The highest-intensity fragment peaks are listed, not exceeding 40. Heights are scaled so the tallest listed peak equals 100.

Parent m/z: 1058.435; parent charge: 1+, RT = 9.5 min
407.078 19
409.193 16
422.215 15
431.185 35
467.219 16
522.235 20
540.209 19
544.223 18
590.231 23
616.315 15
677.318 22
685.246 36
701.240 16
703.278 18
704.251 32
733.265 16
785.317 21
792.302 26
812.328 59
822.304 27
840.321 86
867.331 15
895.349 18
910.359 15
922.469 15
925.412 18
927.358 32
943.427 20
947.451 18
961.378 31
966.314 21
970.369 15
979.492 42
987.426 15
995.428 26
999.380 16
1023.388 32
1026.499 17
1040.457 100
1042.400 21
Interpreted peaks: {"y6": 677.318, "y8": 943.427, "b5": 540.209, "b6": 703.278, "b7": 840.321, "b8": 927.358, "y8-H2O": 925.412, "b6-H2O": 685.246, "b7-H2O": 822.304, "a7": 812.328, "p-H2O": 1040.457}
Peptide: DHEASYHSL - probable
Modifications: none; Formula: C45H63N13O17; Intensity explained: 42%

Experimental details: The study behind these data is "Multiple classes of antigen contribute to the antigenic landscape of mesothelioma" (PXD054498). Organism of origin: Homo sapiens. Sample conditions: material: pleural effusion cells; clinical group: epithelioid malignant pleural mesothelioma; extract: HLA class I peptides (W6/32 immunoprecipitation). The peptides went into the measurement without being digested by a protease. Spectrometer: Bruker Daltonics timsTOF series.